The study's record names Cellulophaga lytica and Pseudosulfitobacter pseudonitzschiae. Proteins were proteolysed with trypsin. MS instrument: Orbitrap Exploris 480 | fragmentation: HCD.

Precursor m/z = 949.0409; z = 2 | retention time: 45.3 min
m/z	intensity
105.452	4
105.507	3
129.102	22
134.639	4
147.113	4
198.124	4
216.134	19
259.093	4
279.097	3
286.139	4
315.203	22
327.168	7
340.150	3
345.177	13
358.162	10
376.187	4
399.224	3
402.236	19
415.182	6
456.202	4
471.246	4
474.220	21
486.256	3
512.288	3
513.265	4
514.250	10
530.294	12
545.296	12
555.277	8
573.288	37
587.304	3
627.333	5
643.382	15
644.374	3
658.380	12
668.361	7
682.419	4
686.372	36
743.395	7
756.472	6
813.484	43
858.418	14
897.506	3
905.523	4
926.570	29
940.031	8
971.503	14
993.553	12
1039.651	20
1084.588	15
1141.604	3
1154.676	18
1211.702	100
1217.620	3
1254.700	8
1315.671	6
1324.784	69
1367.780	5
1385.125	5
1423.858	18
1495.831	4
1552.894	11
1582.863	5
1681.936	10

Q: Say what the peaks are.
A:
* 147.113 = y1 +K
* 315.203 = y3 +PA
* 402.236 = y4 +S
* 530.294 = y5 +Q
* 643.382 = y6 +L
* 813.484 = y8 +GL
* 926.570 = y9 +I
* 1039.651 = y10 +I
* 1154.676 = y11 +D
* 1211.702 = y12 +G
* 1324.784 = y13 +I
* 1423.858 = y14 +V
* 1552.894 = y15 +E
* 1681.936 = y16 +E
* 905.523 = y17++ +K
* 216.134 = b2 +SK
* 345.177 = b3 +E
* 474.220 = b4 +E
* 573.288 = b5 +V
* 686.372 = b6 +I
* 743.395 = b7 +G
* 858.418 = b8 +D
* 971.503 = b9 +I
* 486.256 = b9++
* 1084.588 = b10 +I
* 1141.604 = b11 +G
* 1254.700 = b12 +L
* 1367.780 = b13 +L
* 1495.831 = b14 +Q
* 1582.863 = b15 +S
* 129.102 = y1-H2O
* 512.288 = y5-H2O
* 513.265 = y5-NH3
* 198.124 = b2-H2O
* 327.168 = b3-H2O
* 555.277 = b5-H2O
* 668.361 = b6-H2O
* 545.296 = a5
* 658.380 = a6
* 940.031 = prec-H2O++
* 259.093 = int. EE
* 286.139 = int. IGD
* 340.150 = int. EEV-H2O
* 358.162 = int. EEV
* 399.224 = int. EVIG
* 471.246 = int. EEVI

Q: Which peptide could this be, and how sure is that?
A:
1. SKEEVIGDIIGLLQSPAK	confident